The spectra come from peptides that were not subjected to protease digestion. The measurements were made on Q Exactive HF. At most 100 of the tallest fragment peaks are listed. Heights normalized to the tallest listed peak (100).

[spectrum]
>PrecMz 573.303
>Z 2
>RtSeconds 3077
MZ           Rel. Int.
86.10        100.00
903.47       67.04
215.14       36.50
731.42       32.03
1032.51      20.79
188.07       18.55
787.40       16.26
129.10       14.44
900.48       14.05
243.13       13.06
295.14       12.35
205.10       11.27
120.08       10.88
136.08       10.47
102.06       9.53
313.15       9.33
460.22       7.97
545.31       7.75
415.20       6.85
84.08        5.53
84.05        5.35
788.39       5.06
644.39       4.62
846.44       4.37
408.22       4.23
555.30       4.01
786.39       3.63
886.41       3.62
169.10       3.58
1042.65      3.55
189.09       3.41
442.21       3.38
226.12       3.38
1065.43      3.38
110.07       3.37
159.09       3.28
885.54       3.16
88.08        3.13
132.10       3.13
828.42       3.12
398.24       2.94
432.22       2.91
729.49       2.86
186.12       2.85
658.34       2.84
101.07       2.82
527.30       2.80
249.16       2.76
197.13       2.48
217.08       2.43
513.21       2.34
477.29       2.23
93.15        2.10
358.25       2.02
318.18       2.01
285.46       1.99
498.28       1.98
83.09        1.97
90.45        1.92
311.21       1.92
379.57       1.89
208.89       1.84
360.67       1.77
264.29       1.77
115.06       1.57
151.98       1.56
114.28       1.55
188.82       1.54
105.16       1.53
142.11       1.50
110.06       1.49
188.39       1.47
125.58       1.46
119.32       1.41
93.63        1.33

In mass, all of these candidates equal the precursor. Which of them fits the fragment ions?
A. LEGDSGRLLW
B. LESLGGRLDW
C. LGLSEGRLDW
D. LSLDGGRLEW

Choice A (LEGDSGRLLW).

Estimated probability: 0.99
Identified fragments: Imm-L/I at 86.10 | y8 at 903.47 | a2 at 215.14 | y6 at 731.42 | y9 at 1032.51 | b2 at 243.13 | y1 at 205.10 | Imm-E at 102.06 | Imm-E-H2O at 84.05 | y5 at 644.39 | y7 at 846.44 | Imm-W at 159.09 | b8 at 828.42 | y2 at 318.18